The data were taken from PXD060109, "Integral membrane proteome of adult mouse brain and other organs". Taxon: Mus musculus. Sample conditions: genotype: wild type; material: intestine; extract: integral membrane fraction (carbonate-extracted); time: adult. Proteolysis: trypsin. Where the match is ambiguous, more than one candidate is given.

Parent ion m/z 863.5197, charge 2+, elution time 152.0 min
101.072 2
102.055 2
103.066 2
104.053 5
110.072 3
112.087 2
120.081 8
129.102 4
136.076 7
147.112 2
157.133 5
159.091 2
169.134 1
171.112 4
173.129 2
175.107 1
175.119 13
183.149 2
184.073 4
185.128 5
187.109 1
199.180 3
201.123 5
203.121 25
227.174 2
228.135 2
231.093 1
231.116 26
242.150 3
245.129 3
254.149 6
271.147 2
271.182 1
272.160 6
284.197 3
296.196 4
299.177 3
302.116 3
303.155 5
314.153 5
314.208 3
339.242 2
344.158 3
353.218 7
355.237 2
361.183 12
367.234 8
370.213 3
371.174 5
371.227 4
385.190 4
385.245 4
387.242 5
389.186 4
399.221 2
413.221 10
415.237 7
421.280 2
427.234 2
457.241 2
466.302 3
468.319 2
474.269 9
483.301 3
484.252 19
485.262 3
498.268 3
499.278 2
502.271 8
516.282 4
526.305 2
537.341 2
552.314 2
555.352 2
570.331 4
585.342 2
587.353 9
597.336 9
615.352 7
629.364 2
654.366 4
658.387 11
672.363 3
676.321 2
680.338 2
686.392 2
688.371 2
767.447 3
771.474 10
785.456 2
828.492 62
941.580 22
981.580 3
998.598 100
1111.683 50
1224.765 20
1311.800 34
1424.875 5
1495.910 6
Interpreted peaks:
175.119 → y_1
361.183 → y_3
474.269 → y_4
587.353 → y_5
658.387 → y_6
771.474 → y_7
828.492 → y_8
941.580 → y_9
998.598 → y_10
1111.683 → y_11
1224.765 → y_12
1311.800 → y_13
1424.875 → y_14
1495.910 → y_15
231.116 → b_2
415.237 → b_4
502.271 → b_5
615.352 → b_6
785.456 → b_8
344.158 → y_3-NH3
457.241 → y_4-NH3
570.331 → y_5-NH3
981.580 → y_10-NH3
484.252 → b_5-H2O
597.336 → b_6-H2O
767.447 → b_8-H2O
203.121 → a_2
387.242 → a_4
157.133 → int. AL-CO
171.112 → int. VA
173.129 → int. LS-CO
185.128 → int. AL
199.180 → int. LL-CO
201.123 → int. LS
227.174 → int. LL
228.135 → int. GIG
242.150 → int. GLA
254.149 → int. ALS-H2O
272.160 → int. ALS
284.197 → int. VAL
296.196 → int. LSL-H2O
314.208 → int. LSL
371.227 → int. VALS
385.245 → int. ALSL
102.055 → imm. E
104.053 → imm. M
112.087 → imm. R-NH3
Peptide call: MVALSLLGIGLALLGER
Confidence: firm
Molecular formula: C78H140N20O21S | Calculated monoisotopic mass: 1725.0223 Da | Share of listed intensity explained: 78% | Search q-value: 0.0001 | Taxon: Mus musculus | Measured neutral mass: 1725.025 Da | Order taken from the database: M1-V2, G15-E16